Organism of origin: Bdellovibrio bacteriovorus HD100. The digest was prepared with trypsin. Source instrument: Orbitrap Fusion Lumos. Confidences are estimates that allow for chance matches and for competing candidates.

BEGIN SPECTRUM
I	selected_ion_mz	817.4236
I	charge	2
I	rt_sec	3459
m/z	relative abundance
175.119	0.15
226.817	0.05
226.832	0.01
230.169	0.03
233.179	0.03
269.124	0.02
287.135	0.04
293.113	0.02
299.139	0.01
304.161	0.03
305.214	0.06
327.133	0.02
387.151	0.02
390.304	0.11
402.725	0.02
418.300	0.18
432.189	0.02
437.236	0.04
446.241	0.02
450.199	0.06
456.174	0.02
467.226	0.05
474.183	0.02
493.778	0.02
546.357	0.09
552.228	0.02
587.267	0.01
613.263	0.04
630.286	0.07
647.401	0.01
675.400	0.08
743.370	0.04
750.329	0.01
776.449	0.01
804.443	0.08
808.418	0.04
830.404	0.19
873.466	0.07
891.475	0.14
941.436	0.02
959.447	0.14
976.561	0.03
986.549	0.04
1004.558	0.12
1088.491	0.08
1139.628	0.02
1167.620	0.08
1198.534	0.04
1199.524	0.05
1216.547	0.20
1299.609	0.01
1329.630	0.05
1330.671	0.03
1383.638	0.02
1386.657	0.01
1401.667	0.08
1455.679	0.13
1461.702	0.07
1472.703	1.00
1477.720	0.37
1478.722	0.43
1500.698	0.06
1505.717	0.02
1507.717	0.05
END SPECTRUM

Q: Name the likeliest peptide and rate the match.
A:
1. (tmtpro)-IQEESLYYER: firm

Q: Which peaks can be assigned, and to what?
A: 175.119 -> y1, 304.161 -> y2, 467.226 -> y3, 630.286 -> y4, 743.370 -> y5, 830.404 -> y6, 959.447 -> y7, 1088.491 -> y8, 1216.547 -> y9, 418.300 -> b1, 546.357 -> b2, 675.400 -> b3, 804.443 -> b4, 891.475 -> b5, 1004.558 -> b6, 1167.620 -> b7, 287.135 -> y2-NH3, 450.199 -> y3-NH3, 613.263 -> y4-NH3, 941.436 -> y7-H2O, 1198.534 -> y9-H2O, 1199.524 -> y9-NH3, 873.466 -> b5-H2O, 986.549 -> b6-H2O, 390.304 -> a1, 647.401 -> a3, 776.449 -> a4, 976.561 -> a6, 1139.628 -> a7, 808.418 -> precursor-H2O^2+, 293.113 -> int(YE), 299.139 -> int(YY-CO), 327.133 -> int(YY), 387.151 -> int(QEE), 456.174 -> int(YYE), 474.183 -> int(QEES), 305.214 -> whole tag

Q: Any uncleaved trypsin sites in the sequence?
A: None present.

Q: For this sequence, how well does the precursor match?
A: A theoretical m/z of 817.4233 puts the error at +0.4 ppm.

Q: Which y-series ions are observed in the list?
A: y1, y2, y3, y4, y5, y6, y7, y8 and y9.